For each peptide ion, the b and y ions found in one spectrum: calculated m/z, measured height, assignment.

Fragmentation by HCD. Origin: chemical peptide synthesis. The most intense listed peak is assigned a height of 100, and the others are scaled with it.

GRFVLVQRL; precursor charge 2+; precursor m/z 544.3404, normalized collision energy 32
214.130 <50> b2
478.793 <50> b8^2
515.330 <75> y4
573.351 <75> b5
628.414 <100> y5
672.419 <75> b6
727.482 <50> y6
800.478 <50> b7
874.551 <100> y7

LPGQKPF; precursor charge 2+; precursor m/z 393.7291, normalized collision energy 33
166.086 <3> y1
211.144 <3> b2
263.139 <26> y2
337.187 <100> y6^2
391.234 <13> y3
519.293 <3> y4
576.314 <27> y5
673.367 <16> y6

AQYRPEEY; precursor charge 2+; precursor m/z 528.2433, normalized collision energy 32
182.081 <37> y1
200.103 <24> b2
437.706 <2> b7^2
519.267 <11> b4
537.219 <8> y4
616.320 <2> b5
693.320 <17> y5
745.363 <16> b6
856.384 <100> y6
874.405 <24> b7
984.442 <4> y7

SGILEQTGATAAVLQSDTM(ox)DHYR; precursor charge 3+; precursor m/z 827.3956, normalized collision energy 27
175.119 <9> y1
258.145 <100> b3
371.229 <22> b4
475.241 <9> y3
500.271 <22> b5
590.268 <6> y4
628.330 <6> b6
641.280 <12> y10^2
690.814 <6> y11^2
726.333 <9> y12^2
729.378 <6> b7
761.851 <19> y13^2
812.375 <25> y14^2
838.351 <12> y6
847.894 <16> y15^2
876.404 <84> y16^2
926.928 <81> y17^2
953.378 <12> y7
990.958 <97> y18^2
1040.410 <34> y8
1055.479 <100> y19^2
1100.558 <3> b12
1112.021 <56> y20^2
1168.469 <25> y9
1199.627 <3> b13
1281.553 <34> y10
1380.621 <12> y11
1451.658 <9> y12

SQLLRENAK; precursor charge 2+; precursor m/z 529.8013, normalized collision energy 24
147.113 <100> y1
216.098 <100> b2
843.505 <50> y7
912.490 <100> b8

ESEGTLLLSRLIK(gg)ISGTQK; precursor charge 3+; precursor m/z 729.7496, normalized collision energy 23
147.113 <1> y1
217.082 <2> b2
433.241 <2> y4
438.251 <2> y7^2
600.335 <2> b11^2
617.278 <2> b6
629.385 <2> y10^2
633.357 <4> y6
656.877 <2> b12^2
672.902 <7> y11^2
729.444 <100> y12^2
777.946 <3> b13^2
785.986 <13> y13^2
834.488 <2> b14^2
842.528 <10> y14^2
875.495 <4> y7
878.004 <2> b15^2
893.051 <3> y15^2
921.562 <7> y16^2
986.083 <5> y17^2
1312.747 <2> b12

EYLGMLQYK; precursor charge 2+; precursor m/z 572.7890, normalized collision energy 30
147.113 <5> y1
293.113 <23> b2
310.176 <20> y2
426.736 <6> y7^2
438.235 <11> y3
551.319 <30> y4
682.359 <15> y5
739.381 <100> y6
852.465 <48> y7
1015.528 <2> y8

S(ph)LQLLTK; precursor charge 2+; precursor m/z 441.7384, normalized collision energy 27
147.113 <21> y1
248.160 <38> y2
281.090 <2> b2
301.697 <7> y5^2
358.239 <4> y6^2
361.245 <27> y3
409.148 <7> b3
474.329 <76> y4
522.232 <2> b4
602.387 <100> y5
715.471 <23> y6

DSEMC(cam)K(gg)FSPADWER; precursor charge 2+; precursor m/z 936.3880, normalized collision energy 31
175.119 <15> y1
203.066 <4> b2
304.162 <8> y2
332.109 <31> b3
463.149 <12> b4
490.241 <34> y3
605.268 <11> y4
623.180 <8> b5
625.302 <5> y9^2
676.305 <6> y5
705.317 <17> y10^2
770.837 <11> y11^2
773.358 <87> y6
835.359 <2> y12^2
860.390 <100> y7
865.318 <9> b6
878.875 <3> y13^2
1007.458 <98> y8
1012.386 <7> b7
1099.418 <5> b8
1249.596 <31> y9
1409.627 <19> y10
1540.667 <6> y11

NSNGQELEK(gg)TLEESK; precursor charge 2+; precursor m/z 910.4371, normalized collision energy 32
147.113 <22> y1
202.082 <56> b2
234.145 <73> y2
316.125 <17> b3
363.187 <49> y3
373.147 <27> b4
492.230 <64> y4
501.205 <10> b5
605.314 <59> y5
630.248 <12> b6
706.362 <100> y6
752.878 <16> y12^2
809.900 <12> y13^2
853.416 <22> y14^2
872.374 <9> b8
948.500 <67> y7
1077.542 <87> y8
1190.626 <88> y9
1319.669 <68> y10
1447.728 <13> y11
1504.749 <28> y12

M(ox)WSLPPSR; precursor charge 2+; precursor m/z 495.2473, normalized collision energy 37
175.119 <15> y1
228.632 <12> y4^2
262.151 <2> y2
334.122 <28> b2
359.204 <14> y3
421.154 <11> b3
456.257 <100> y4
569.341 <28> y5
656.373 <81> y6
842.452 <12> y7

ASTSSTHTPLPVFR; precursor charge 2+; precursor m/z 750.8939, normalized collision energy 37
159.076 <5> b2
175.119 <18> y1
322.187 <6> y2
347.156 <1> b4
421.256 <1> y3
518.309 <25> y4
631.393 <4> y5
672.295 <5> b7
728.445 <100> y6
773.342 <5> b8
829.493 <38> y7
966.552 <27> y8
983.479 <2> b10
1067.600 <9> y9
1154.632 <10> y10
1241.664 <6> y11

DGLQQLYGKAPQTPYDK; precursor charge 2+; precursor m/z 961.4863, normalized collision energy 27
262.140 <17> y2
286.140 <25> b3
414.198 <17> b4
522.256 <100> y4
542.257 <33> b5
623.304 <25> y5
655.341 <33> b6
754.891 <17> y13^2
818.404 <25> b7
818.920 <17> y14^2
848.415 <83> y7
903.973 <33> y16^2
919.452 <50> y8
1047.547 <8> y9
1074.558 <50> b10
1104.568 <58> y10
1267.632 <67> y11
1380.716 <25> y12
1400.717 <25> b13
1508.774 <8> y13

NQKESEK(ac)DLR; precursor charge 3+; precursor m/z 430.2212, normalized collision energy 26
175.119 <17> y1
243.109 <10> b2
287.171 <31> y4^2
288.203 <93> y2
351.693 <3> y5^2
395.209 <6> y6^2
403.230 <100> y3
459.730 <4> y7^2
500.246 <4> b4
501.230 <1> b8^2
523.777 <58> y8^2
573.336 <60> y4
587.278 <1> b5
587.807 <7> y9^2
702.378 <9> y5
716.321 <5> b6
789.410 <15> y6
918.453 <12> y7